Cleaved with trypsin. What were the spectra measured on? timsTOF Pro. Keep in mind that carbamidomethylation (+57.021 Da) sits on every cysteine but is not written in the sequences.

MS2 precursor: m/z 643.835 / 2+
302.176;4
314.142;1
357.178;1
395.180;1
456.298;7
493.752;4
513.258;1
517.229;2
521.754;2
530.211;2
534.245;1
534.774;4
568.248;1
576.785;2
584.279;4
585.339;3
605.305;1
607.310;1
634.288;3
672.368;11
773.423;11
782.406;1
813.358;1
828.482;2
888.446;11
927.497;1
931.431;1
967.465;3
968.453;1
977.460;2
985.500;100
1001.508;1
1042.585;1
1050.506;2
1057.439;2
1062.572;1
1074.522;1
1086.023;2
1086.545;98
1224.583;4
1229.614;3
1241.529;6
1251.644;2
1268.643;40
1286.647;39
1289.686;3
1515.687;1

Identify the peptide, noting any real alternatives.
1. TVTPDTSEPIAR | 99%

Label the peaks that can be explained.
| m/z | ion |
|---|---|
| 456.298 | y4 |
| 585.339 | y5 |
| 672.368 | y6 |
| 773.423 | y7 |
| 888.446 | y8 |
| 985.500 | y9 |
| 1086.545 | y10 |
| 302.176 | b3 |
| 968.453 | y9-NH3 |
| 534.774 | y10-H2O++ |
| 813.358 | b8-H2O |
| 530.211 | PDTSE internal |

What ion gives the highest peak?
m/z 985.500, ion y9, the last 9 residues (PDTSEPIAR), charge 1+.

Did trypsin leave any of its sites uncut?
Count: 0.